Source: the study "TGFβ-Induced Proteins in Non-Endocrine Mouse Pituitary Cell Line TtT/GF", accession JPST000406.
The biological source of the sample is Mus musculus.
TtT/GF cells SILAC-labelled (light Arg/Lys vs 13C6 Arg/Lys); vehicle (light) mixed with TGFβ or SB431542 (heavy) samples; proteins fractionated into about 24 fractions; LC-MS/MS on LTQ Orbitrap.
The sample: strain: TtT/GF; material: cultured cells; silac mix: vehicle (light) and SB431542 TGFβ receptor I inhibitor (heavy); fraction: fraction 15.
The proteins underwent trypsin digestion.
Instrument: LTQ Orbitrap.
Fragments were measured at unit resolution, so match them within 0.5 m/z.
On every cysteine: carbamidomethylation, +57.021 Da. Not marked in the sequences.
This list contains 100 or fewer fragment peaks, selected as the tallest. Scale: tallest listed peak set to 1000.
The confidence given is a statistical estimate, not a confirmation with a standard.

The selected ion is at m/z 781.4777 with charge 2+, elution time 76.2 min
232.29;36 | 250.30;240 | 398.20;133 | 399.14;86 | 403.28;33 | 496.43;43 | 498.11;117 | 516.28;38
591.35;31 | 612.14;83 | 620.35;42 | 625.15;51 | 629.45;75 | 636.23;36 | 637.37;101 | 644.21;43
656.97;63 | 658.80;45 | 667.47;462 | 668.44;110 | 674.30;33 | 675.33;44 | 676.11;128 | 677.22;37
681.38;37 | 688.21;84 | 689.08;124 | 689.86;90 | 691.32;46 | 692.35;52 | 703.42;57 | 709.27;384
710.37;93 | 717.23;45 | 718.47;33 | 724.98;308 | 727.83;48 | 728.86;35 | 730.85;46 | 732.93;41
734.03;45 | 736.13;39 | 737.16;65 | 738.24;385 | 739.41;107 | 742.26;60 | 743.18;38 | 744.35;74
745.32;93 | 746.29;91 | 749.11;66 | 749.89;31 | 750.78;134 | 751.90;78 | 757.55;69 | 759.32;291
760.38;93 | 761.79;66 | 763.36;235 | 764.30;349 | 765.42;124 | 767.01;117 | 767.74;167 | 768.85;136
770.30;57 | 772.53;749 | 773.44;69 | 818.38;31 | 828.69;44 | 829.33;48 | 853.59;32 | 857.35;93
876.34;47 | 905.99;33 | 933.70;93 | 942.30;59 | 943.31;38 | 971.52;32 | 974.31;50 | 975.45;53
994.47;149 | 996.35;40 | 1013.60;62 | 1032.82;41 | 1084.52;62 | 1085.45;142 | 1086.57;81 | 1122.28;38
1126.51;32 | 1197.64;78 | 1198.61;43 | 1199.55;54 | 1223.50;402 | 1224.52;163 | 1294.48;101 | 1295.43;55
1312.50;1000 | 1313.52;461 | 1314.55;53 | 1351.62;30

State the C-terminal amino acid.
Lysine, K.

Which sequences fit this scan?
{"LPQPLAIHTLLDPK(+6)": "high, 99%"}

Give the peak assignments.
591.35 y5, 612.14 y11(2+), 620.35 b6, 667.47 y12-H2O(2+), 674.30 y6-H2O, 676.11 y12(2+), 692.35 y6, 724.98 y13(2+), 772.53 precursor-H2O(2+), 829.33 y7, 942.30 y8, 943.31 y8+i, 971.52 b9, 996.35 y9-NH3, 1084.52 b10, 1126.51 y10, 1197.64 b11, 1198.61 b11+i, 1223.50 y11, 1224.52 y11+i, 1294.48 b12-H2O, 1312.50 b12, 1313.52 b12+i, 1351.62 y12

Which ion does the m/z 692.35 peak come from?
The ion y6 gives the peak at m/z 692.35; it corresponds to the last 6 residues (TLLDPK), charge 1+.

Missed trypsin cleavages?
It has none.